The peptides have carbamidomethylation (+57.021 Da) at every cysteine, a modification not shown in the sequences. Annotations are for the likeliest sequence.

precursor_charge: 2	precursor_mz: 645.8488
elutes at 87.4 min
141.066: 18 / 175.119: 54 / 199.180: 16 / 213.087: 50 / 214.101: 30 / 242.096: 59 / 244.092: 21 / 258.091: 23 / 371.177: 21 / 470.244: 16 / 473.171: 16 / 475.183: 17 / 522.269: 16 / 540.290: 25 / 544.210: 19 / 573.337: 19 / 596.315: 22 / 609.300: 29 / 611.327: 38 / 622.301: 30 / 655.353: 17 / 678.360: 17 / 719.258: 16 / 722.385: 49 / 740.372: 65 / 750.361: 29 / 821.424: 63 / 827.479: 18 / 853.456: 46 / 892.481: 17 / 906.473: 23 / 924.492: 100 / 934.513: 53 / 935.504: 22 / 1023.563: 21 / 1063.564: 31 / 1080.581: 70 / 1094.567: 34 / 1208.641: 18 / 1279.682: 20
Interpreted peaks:
175.119,y1
722.385,y6
1094.567,y9
609.300,y5
596.315,y10++
470.244,b4
522.269,y4
Candidate peptides:
1. VPCIVISPYSR | 50%
2. VPCLVISPYSR | 50%
Mass alone cannot separate the I and L versions.
Likely interfering peptide: ANPDMEAQGVAIEAHLDR (3+), giving y4 540.290, y5 611.327, y6 740.372, y7 853.456, y8 924.492, y9 1023.563, y10 1080.581, y11 1208.641, y12 1279.682

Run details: The sample was sourced from Mycobacterium tuberculosis H37Rv. Protease: trypsin. Mass spectrometer: Orbitrap Eclipse.